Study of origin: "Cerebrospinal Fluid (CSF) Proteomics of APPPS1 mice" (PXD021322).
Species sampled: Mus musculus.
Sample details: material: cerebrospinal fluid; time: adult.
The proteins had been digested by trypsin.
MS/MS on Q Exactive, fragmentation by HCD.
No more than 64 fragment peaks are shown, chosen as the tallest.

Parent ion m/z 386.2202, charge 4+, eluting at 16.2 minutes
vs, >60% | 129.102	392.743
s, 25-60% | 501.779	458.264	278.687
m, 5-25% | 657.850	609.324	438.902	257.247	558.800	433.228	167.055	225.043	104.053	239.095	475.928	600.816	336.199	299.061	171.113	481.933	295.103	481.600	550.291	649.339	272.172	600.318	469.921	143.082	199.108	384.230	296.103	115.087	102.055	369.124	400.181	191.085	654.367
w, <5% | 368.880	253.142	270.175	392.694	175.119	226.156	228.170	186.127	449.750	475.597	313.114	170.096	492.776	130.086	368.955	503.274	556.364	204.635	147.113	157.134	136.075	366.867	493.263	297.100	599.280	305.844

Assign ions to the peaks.
175.119	y1
272.172	y2
556.364	y4
278.687	y4 2+
186.127	y4 3+
336.199	y5 2+
392.743	y6 2+
458.264	y7 2+
305.844	y7 3+
501.779	y8 2+
558.800	y9 2+
609.324	y10 2+
657.850	y11 2+
438.902	y11 3+
481.600	y12 3+
228.170	b2
270.175	y4-NH3 2+
654.367	y5-NH3
384.230	y6-NH3 2+
449.750	y7-NH3 2+
492.776	y8-H2O 2+
493.263	y8-NH3 2+
550.291	y9-NH3 2+
600.318	y10-H2O 2+
600.816	y10-NH3 2+
649.339	y11-NH3 2+
204.635	b4-H2O 2+
171.113	internal PT-CO
199.108	internal PT
226.156	internal KP
400.181	internal PTNS
104.053	imm M
481.933	y12 3+ iso1

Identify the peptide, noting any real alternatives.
{"VKPTNSMIDRKPR": 0.99}

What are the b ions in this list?
b2.

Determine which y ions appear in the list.
y1, y2, y4, y5, y6, y7, y8, y9, y10, y11 and y12.

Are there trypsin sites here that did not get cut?
1; cleavage was missed after R10.

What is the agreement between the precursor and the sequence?
+0.6 ppm, based on a calculated m/z of 386.2200.